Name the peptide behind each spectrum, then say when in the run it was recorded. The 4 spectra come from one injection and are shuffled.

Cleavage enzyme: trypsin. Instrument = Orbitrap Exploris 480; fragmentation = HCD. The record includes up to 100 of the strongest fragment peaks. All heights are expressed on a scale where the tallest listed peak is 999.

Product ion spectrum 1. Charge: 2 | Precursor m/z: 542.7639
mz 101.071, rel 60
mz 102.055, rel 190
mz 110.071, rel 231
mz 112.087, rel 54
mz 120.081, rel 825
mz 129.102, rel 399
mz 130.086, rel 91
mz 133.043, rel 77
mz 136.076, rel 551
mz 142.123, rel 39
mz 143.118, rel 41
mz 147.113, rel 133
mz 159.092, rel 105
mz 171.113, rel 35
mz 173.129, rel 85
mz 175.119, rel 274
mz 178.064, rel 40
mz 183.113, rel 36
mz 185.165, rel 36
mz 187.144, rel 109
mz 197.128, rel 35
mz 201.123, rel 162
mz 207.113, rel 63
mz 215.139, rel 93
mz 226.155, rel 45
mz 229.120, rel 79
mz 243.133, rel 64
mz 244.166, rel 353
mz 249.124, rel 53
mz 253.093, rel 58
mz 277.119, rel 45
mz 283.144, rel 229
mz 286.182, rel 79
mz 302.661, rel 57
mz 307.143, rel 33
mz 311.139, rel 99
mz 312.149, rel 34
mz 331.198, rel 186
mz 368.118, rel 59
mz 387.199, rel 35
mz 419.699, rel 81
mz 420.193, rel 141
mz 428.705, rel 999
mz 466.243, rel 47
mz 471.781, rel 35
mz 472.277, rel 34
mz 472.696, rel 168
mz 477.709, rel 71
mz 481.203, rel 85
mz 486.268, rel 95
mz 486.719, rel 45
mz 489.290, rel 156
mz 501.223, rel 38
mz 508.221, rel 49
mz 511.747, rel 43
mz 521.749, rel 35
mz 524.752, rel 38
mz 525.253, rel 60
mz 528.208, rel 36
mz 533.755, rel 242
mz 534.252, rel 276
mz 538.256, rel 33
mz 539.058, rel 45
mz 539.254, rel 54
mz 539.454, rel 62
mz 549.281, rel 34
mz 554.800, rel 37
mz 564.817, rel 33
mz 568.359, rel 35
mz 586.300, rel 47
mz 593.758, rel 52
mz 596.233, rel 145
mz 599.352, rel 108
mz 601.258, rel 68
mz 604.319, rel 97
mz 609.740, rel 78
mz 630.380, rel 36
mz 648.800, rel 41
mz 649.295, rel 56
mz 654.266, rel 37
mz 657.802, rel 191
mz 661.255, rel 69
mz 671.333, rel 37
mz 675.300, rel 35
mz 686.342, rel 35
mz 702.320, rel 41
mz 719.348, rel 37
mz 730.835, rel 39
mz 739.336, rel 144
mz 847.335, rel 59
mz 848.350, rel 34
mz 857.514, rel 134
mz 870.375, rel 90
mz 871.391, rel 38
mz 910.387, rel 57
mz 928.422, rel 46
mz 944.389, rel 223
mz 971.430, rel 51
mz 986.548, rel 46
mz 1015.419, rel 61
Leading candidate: IDHDDGTRR [high]
Identified fragments: 428.71 y7(2+) | 534.25 parent-17(2+) | 175.12 y1 | 533.76 parent-18(2+) | 110.07 immonium H | 201.12 a2 | 489.29 y4 | 596.23 b5 | 420.19 y7-17(2+) | 604.32 y5 | 481.20 b4 | 419.70 y7-18(2+) | 229.12 b2 | 477.71 y8-17(2+) | 368.12 internal DHD | 302.66 y5(2+) | 910.39 b8 | 112.09 immonium R-17 | 971.43 y8 | 586.30 y5-18 | 702.32 y6-17 | 719.35 y6
RT (min): 76.3

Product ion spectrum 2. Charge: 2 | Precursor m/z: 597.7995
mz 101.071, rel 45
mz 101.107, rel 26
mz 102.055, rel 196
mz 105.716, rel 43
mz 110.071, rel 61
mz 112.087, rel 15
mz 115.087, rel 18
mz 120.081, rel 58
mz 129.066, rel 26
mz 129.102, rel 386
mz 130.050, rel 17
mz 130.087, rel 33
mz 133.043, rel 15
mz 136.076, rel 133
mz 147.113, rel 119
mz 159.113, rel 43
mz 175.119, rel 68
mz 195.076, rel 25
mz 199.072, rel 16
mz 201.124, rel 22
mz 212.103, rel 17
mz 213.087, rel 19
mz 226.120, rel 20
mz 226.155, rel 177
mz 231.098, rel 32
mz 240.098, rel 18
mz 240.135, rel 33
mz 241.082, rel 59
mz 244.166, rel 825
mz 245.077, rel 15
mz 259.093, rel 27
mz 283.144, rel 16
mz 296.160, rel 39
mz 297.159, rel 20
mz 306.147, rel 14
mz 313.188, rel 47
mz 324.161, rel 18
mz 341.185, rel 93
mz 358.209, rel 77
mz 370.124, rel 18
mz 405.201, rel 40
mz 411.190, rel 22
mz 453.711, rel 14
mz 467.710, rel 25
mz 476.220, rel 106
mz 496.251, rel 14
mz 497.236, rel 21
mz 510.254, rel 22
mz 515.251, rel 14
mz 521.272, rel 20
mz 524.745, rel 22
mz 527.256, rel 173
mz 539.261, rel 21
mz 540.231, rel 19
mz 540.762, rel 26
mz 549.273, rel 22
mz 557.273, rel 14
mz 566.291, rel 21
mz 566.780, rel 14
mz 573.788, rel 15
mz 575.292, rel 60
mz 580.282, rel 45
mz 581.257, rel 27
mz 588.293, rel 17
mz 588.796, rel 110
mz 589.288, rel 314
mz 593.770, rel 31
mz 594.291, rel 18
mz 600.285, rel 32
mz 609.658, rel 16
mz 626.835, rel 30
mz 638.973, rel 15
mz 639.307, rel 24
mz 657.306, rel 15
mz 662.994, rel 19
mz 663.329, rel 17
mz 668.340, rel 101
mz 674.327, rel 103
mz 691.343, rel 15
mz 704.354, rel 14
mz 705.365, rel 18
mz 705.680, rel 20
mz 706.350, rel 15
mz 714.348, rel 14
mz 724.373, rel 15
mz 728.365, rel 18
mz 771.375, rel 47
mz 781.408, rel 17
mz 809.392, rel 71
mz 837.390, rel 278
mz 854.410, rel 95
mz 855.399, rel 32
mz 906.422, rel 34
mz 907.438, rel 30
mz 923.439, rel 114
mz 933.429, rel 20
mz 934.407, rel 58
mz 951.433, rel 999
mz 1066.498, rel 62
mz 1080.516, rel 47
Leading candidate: PSRADFYNPK [high]
Identified fragments: 951.43 b8 | 244.17 y2 | 129.10 y1-18 | 589.29 parent-17(2+) | 837.39 b7 | 226.16 y2-18 | 527.26 b5 | 136.08 immonium Y | 147.11 y1 | 923.44 a8 | 588.80 parent-18(2+) | 476.22 b8(2+) | 674.33 b6 | 668.34 y5 | 854.41 y7 | 341.19 y3-17 | 358.21 y3 | 809.39 a7 | 934.41 b8-17 | 120.08 immonium F | 1080.52 y9-17 | 130.09 y1-17 | 101.11 immonium K | 540.76 y9-17(2+) | 467.71 b8-17(2+) | 549.27 y9(2+) | 524.75 b9(2+) | 933.43 b8-18 | 521.27 y4 | 212.10 internal NP | 657.31 b6-17 | 112.09 immonium R-17
RT (min): 39.0

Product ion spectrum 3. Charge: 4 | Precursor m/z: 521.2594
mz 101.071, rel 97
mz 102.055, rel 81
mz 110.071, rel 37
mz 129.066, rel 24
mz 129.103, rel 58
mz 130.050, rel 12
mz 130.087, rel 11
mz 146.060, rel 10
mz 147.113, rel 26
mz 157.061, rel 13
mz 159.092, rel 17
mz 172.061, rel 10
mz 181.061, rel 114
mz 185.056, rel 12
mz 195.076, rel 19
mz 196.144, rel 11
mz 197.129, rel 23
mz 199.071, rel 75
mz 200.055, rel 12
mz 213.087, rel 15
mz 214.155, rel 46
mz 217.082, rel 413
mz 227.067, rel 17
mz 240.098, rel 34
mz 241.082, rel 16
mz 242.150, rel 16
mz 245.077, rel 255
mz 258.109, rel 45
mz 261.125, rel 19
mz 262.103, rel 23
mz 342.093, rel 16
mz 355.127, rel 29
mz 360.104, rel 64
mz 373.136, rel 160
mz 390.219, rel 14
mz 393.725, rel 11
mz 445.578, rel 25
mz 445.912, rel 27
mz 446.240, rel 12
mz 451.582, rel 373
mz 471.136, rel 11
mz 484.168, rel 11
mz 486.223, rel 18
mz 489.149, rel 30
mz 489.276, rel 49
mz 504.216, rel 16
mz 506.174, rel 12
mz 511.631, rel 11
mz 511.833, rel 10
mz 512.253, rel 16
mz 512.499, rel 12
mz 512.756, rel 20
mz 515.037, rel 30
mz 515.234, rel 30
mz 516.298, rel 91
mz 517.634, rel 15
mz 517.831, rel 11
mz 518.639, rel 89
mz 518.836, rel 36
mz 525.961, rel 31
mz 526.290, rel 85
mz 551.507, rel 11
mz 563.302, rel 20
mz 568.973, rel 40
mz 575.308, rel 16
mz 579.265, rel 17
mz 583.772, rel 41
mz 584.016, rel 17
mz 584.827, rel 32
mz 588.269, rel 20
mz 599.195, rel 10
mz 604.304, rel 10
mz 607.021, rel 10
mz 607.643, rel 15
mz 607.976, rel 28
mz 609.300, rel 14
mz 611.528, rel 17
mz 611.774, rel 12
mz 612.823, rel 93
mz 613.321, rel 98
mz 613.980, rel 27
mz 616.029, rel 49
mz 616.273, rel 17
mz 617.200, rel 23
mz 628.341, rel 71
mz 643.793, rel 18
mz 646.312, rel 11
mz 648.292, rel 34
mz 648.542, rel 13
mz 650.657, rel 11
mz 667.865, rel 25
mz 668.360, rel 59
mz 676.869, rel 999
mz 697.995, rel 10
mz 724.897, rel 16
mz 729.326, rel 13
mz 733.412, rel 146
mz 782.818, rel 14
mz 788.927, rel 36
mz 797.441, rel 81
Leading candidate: DEDEQIPSHPPRRPSHGK [high]
Identified fragments: 676.87 y12(2+) | 217.08 a2 | 451.58 y12(3+) | 245.08 b2 | 373.14 internal DEQ | 733.41 y13(2+) | 613.32 y16(3+) | 101.07 immonium Q | 516.30 y9(2+) | 102.06 immonium E | 797.44 y14(2+) | 628.34 y11(2+) | 360.10 b3 | 668.36 y12-17(2+) | 129.10 y1-18 | 489.28 y13(3+) | 214.16 internal QI-28 | 258.11 internal EQ | 110.07 immonium H | 788.93 y14-17(2+) | 240.10 internal EQ-18 | 584.83 y10(2+) | 489.15 b4 | 355.13 internal DEQ-18 | 147.11 y1 | 667.87 y12-18(2+) | 617.20 b5 | 486.22 internal DEQI | 227.07 b2-18 | 724.90 y13-17(2+) | 242.15 internal QI | 342.09 b3-18 | 390.22 y10(3+) | 130.09 y1-17 | 471.14 b4-18 | 599.20 b5-18
RT (min): 33.5

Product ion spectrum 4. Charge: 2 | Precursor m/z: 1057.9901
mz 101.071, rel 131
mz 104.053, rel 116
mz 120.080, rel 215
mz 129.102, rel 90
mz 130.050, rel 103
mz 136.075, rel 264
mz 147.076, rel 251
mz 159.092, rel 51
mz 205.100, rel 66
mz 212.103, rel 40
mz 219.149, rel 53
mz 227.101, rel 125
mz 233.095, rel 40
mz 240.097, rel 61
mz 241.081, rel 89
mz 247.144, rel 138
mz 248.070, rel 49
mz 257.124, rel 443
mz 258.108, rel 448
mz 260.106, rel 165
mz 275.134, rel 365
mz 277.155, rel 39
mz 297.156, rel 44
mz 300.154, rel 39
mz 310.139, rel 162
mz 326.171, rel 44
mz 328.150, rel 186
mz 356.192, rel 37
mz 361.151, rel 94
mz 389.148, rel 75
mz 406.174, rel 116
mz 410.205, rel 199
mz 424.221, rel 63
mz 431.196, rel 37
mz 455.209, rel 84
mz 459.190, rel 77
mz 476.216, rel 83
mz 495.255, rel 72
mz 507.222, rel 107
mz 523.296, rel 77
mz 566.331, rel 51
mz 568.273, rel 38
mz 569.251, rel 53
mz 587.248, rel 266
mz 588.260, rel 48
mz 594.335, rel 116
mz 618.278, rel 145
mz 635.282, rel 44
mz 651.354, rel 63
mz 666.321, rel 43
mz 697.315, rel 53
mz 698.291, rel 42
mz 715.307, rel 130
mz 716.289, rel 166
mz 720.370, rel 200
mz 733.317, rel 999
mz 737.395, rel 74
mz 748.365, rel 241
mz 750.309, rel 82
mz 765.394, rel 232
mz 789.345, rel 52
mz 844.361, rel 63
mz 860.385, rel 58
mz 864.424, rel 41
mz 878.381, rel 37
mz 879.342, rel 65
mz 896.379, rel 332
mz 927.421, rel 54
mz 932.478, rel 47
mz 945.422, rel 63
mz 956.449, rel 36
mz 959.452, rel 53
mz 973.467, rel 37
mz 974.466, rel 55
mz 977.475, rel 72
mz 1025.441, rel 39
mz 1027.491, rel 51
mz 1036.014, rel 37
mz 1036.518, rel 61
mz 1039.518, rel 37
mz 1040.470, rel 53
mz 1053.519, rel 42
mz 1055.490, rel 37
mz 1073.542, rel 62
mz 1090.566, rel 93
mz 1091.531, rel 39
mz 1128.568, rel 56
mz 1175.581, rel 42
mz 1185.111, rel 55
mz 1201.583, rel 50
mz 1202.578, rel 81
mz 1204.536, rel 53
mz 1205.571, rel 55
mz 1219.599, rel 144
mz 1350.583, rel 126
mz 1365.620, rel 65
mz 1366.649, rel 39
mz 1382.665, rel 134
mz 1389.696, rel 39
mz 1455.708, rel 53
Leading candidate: VFYLAGNPDIEYPETMQQ [high]
Identified fragments: 733.32 y6 | 258.11 y2-17 | 257.12 y2-18 | 275.13 y2 | 896.38 y7 | 587.25 internal PETMQ | 136.08 immonium Y | 147.08 y1 | 748.37 b7-17 | 765.39 b7 | 120.08 immonium F | 410.21 b3 | 328.15 internal PET | 716.29 y6-17 | 260.11 internal MQ | 310.14 internal PET-18 | 618.28 internal PDIEY | 1219.60 b11 | 247.14 b2 | 1382.67 b12 | 101.07 immonium Q | 715.31 y6-18 | 1350.58 y11 | 227.10 internal PE | 594.34 b5 | 104.05 immonium M | 406.17 y3 | 507.22 y4 | 130.05 y1-17 | 361.15 internal TMQ | 1090.57 b10 | 1202.58 b11-17 | 459.19 internal PETM | 523.30 b4 | 389.15 y3-17 | 737.40 a7 | 977.48 b9 | 205.10 internal TM-28 | 1365.62 b12-17 | 879.34 y7-17 | 651.35 b6 | 424.22 internal FYL | 1073.54 b10-17 | 959.45 b9-18 | 219.15 a2 | 566.33 a5 | 1201.58 b11-18 | 326.17 internal PDI | 212.10 internal NP | 233.10 internal TM | 1025.44 y8 | 277.16 internal YL | 878.38 y7-18 | 356.19 internal LAGN
RT (min): 103.9